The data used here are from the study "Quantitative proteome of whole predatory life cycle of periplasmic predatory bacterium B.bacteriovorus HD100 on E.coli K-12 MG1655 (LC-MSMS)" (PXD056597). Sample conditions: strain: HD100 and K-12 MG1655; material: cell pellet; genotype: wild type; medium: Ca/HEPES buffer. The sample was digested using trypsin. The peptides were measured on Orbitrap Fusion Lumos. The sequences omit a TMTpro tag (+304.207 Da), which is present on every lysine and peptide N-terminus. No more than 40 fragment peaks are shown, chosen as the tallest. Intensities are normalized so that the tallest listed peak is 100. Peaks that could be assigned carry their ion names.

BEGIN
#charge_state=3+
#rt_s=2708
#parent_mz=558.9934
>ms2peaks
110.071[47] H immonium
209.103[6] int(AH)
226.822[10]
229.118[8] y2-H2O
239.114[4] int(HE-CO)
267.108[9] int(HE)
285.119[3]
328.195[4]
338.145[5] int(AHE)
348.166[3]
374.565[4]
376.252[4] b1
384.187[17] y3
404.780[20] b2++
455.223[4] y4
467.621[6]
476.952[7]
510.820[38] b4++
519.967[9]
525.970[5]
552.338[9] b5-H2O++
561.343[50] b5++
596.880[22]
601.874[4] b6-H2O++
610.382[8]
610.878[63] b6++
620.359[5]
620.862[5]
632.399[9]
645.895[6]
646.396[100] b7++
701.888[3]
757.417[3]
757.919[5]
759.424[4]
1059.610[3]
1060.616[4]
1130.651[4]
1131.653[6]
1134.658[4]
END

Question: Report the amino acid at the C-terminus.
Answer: Valine, written V.

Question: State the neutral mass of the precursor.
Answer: The expression (m/z − 1.00728) × 3 evaluates to 1673.958 Da.

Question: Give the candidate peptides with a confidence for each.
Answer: AKPDTVAHEV
Reliability: near certain, 99%

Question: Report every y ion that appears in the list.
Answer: y3 and y4.

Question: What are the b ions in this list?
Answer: b1, b2, b4, b5, b6 and b7.